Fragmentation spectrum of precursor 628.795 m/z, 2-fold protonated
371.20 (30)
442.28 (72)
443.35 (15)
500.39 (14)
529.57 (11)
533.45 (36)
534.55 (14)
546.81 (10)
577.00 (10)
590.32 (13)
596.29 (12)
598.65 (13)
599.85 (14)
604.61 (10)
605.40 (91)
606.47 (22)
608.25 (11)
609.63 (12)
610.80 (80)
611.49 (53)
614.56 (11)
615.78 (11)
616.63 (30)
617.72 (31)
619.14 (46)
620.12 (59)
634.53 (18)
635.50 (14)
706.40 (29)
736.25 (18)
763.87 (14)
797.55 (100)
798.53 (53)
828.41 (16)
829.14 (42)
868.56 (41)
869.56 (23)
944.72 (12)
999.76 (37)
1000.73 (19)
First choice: EQMAYTGDTIK - almost certain
Modifications: none | Chemical formula: C53H85N13O20S | Bonds covered: 5 of 10
Identified fragments: y5 533.45 | y6 634.53 | y7 797.55 | y8 868.56 | y9 999.76 | y9(2+) 500.39 | b3-H2O 371.20 | b4-H2O 442.28 | b5-H2O 605.40 | b6-H2O 706.40 | precursor-H2O(2+) 620.12 | y5 M+1 534.55 | b5-H2O M+1 606.47 | y7 M+1 798.53 | y8 M+1 869.56 | y9 M+1 1000.73

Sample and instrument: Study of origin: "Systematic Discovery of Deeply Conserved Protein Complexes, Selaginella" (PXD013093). The sample material stems from Selaginella moellendorffii. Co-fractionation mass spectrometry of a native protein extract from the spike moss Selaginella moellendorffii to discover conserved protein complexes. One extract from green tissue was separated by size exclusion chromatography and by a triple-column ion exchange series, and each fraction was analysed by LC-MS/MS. Conditions of this sample: run type: fraction series; material: green tissue; extract: native protein extract, size exclusion chromatography; fraction: SEC fraction 12. Digestion was done with trypsin. Spectra from Orbitrap Fusion Lumos. Fragment masses are of low resolution, good to about 0.5 m/z.